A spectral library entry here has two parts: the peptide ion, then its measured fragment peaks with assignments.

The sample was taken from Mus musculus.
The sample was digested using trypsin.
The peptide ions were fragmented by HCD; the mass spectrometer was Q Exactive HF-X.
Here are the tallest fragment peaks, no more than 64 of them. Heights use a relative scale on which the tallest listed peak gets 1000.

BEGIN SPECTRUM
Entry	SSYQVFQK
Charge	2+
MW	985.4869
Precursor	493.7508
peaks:
Mz 70.066 Int 102
Mz 72.081 Int 130 Imm-V
Mz 84.045 Int 93 Imm-Q-17
Mz 84.081 Int 418 Imm-K-17
Mz 86.097 Int 1000
Mz 101.071 Int 66 Imm-Q
Mz 102.055 Int 161
Mz 110.072 Int 693
Mz 120.081 Int 97 Imm-F
Mz 129.066 Int 60
Mz 129.102 Int 468 y1-18
Mz 130.065 Int 79
Mz 130.087 Int 312 y1-17
Mz 136.076 Int 851 Imm-Y
Mz 147.076 Int 209 a2
Mz 147.113 Int 605 y1
Mz 156.077 Int 120
Mz 157.133 Int 933
Mz 173.128 Int 124
Mz 175.072 Int 130 b2
Mz 181.097 Int 53
Mz 185.128 Int 162
Mz 201.123 Int 69
Mz 216.827 Int 139
Mz 223.108 Int 65
Mz 246.181 Int 66
Mz 258.144 Int 74 y2-17
Mz 260.196 Int 101
Mz 261.155 Int 54 y4(2+)
Mz 265.118 Int 44
Mz 266.161 Int 195
Mz 275.171 Int 89 y2
Mz 276.135 Int 51
Mz 284.172 Int 254
Mz 287.181 Int 72
Mz 292.129 Int 112
Mz 292.170 Int 45
Mz 308.172 Int 56
Mz 320.123 Int 53 b3-18
Mz 391.202 Int 41
Mz 422.240 Int 157 y3
Mz 454.276 Int 159
Mz 486.286 Int 48
Mz 487.287 Int 50
Mz 521.310 Int 139 y4
Mz 546.270 Int 42
Mz 573.301 Int 47
Mz 583.316 Int 46
Mz 605.822 Int 63
Mz 614.328 Int 39
Mz 614.828 Int 165
Mz 632.341 Int 71 y5-17
Mz 637.822 Int 40
Mz 646.830 Int 119
Mz 649.365 Int 72 y5
Mz 655.380 Int 74
Mz 671.367 Int 57
Mz 698.419 Int 49
Mz 725.411 Int 58
Mz 726.418 Int 161
Mz 731.386 Int 40
Mz 811.498 Int 60
Mz 812.430 Int 55 y6
Mz 839.499 Int 48
END SPECTRUM
Certainty: near certain

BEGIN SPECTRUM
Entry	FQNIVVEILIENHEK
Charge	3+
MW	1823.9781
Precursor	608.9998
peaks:
Mz 129.102 Int 14 y1-18
Mz 131.071 Int 61
Mz 133.086 Int 1000
Mz 165.102 Int 99
Mz 171.150 Int 15
Mz 175.097 Int 57
Mz 177.112 Int 410
Mz 199.145 Int 11
Mz 199.181 Int 21
Mz 200.140 Int 64
Mz 201.124 Int 20
Mz 216.634 Int 41
Mz 219.124 Int 13
Mz 221.139 Int 77
Mz 228.135 Int 67
Mz 229.119 Int 19
Mz 242.082 Int 18
Mz 243.109 Int 14
Mz 259.108 Int 31 b2-17
Mz 265.165 Int 28
Mz 276.133 Int 68 b2
Mz 283.175 Int 13
Mz 299.062 Int 12
Mz 309.191 Int 21
Mz 327.203 Int 69 int(NIV)
Mz 328.192 Int 19
Mz 339.167 Int 13
Mz 354.220 Int 12
Mz 355.070 Int 62
Mz 356.194 Int 14 int(QNI)
Mz 381.153 Int 15 int(ENH)
Mz 385.197 Int 15 y6(2+)
Mz 390.178 Int 42 b3
Mz 413.215 Int 33 y3
Mz 416.259 Int 11
Mz 426.273 Int 13 int(NIVV)
Mz 438.237 Int 15
Mz 441.273 Int 17 int(IVVE)
Mz 475.270 Int 14 a4
Mz 503.256 Int 24 b4
Mz 504.310 Int 14
Mz 527.257 Int 46 y4
Mz 537.303 Int 14
Mz 548.336 Int 27
Mz 555.320 Int 14
Mz 591.358 Int 38
Mz 592.362 Int 174
Mz 602.326 Int 23 b5
Mz 623.281 Int 17
Mz 639.279 Int 17 y5-17
Mz 656.299 Int 83 y5
Mz 661.873 Int 15 y11(2+)
Mz 701.401 Int 15 b6
Mz 752.366 Int 14 y6-17
Mz 769.384 Int 127 y6
Mz 813.417 Int 12 b7-17
Mz 830.444 Int 30 b7
Mz 865.445 Int 12 y7-17
Mz 882.470 Int 122 y7
Mz 995.554 Int 56 y8
Mz 1106.590 Int 14 y9-18
Mz 1124.600 Int 61 y9
Mz 1223.668 Int 41 y10
Mz 1322.740 Int 36 y11
END SPECTRUM
Certainty: near certain

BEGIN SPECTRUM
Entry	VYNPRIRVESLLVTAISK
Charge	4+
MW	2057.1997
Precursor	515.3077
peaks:
Mz 147.113 Int 247 y1
Mz 156.102 Int 61
Mz 173.128 Int 48
Mz 183.113 Int 58
Mz 185.165 Int 54
Mz 186.088 Int 60
Mz 201.123 Int 1000 y4-17(2+)
Mz 216.134 Int 61 y2-18
Mz 229.118 Int 122 int(VE)
Mz 231.113 Int 99
Mz 234.145 Int 350 y2
Mz 235.145 Int 72 a2
Mz 244.165 Int 47
Mz 249.124 Int 244
Mz 259.107 Int 60
Mz 260.197 Int 50
Mz 269.107 Int 62
Mz 277.119 Int 132
Mz 310.176 Int 149
Mz 319.111 Int 56
Mz 344.144 Int 60
Mz 347.229 Int 158 y3
Mz 364.234 Int 47
Mz 372.191 Int 56
Mz 382.190 Int 89
Mz 391.238 Int 96
Mz 418.266 Int 124 y4
Mz 451.268 Int 58
Mz 451.796 Int 133
Mz 457.244 Int 110
Mz 495.274 Int 53
Mz 499.276 Int 194
Mz 506.786 Int 385
Mz 519.313 Int 330 y5
Mz 528.296 Int 270
Mz 556.310 Int 63
Mz 564.315 Int 50 b9(2+)
Mz 593.840 Int 60
Mz 599.354 Int 57
Mz 599.699 Int 105
Mz 607.837 Int 249 b10(2+)
Mz 618.383 Int 209 y6
Mz 622.335 Int 115
Mz 638.870 Int 57
Mz 641.380 Int 244
Mz 642.374 Int 54
Mz 650.381 Int 363
Mz 653.718 Int 303 y17(3+)
Mz 664.378 Int 563 b11(2+)
Mz 671.339 Int 129
Mz 706.921 Int 228
Mz 707.425 Int 229
Mz 720.920 Int 704 b12(2+)
Mz 753.372 Int 90
Mz 754.472 Int 214
Mz 755.456 Int 62
Mz 770.456 Int 94 b13(2+)
Mz 770.955 Int 116 b13(2+)+i
Mz 771.426 Int 62
Mz 782.370 Int 62
Mz 800.382 Int 492
Mz 806.965 Int 120
Mz 863.492 Int 69
Mz 866.455 Int 49
END SPECTRUM
Certainty: near certain